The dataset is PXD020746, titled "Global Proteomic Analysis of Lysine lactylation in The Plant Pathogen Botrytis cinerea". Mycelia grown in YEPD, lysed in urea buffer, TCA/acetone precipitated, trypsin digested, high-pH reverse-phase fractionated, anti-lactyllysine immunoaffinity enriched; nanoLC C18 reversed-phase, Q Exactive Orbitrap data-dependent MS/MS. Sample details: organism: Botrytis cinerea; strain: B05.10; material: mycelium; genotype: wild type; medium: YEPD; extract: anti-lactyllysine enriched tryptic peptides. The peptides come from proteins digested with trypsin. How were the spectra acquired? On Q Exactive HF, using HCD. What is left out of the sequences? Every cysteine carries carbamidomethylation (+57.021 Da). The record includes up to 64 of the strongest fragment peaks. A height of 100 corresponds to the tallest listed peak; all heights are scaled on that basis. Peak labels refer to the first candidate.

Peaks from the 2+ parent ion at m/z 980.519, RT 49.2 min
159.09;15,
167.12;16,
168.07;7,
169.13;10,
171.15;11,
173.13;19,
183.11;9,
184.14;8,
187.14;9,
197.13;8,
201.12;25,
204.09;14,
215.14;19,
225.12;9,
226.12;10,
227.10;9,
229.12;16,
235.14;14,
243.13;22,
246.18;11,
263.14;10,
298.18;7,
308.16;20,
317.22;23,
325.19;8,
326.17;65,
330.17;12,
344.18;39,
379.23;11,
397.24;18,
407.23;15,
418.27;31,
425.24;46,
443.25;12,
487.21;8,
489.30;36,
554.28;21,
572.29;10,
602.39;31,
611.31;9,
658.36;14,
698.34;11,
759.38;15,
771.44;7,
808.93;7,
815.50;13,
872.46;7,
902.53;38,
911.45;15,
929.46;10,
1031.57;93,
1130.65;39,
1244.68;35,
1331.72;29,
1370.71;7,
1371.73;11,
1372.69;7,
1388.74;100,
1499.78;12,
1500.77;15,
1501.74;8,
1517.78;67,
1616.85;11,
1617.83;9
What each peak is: 246.18 -> y_2; 317.22 -> y_3; 418.27 -> y_4; 489.30 -> y_5; 602.39 -> y_6; 815.50 -> y_8; 902.53 -> y_9; 1031.57 -> y_10; 1130.65 -> y_11; 1244.68 -> y_12; 1331.72 -> y_13; 1388.74 -> y_14; 1517.78 -> y_15; 1616.85 -> y_16; 808.93 -> y_16²⁺; 243.13 -> b_2; 344.18 -> b_3; 443.25 -> b_4; 572.29 -> b_5; 929.46 -> b_9; 1499.78 -> y_15-H2O; 225.12 -> b_2-H2O; 326.17 -> b_3-H2O; 425.24 -> b_4-H2O; 554.28 -> b_5-H2O; 611.31 -> b_6-H2O; 698.34 -> b_7-H2O; 911.45 -> b_9-H2O; 215.14 -> a_2; 173.13 -> int TV-CO; 183.11 -> int TV-H2O; 201.12 -> int TV; 229.12 -> int VE; 330.17 -> int TVE; 1500.77 -> y_15-H2O isotope
Potential peptides:
#1 ELTVEGSNVESNVLATAVK (0.99)
Calculated mass: 1959.0161 Da | Intensity explained: 76% | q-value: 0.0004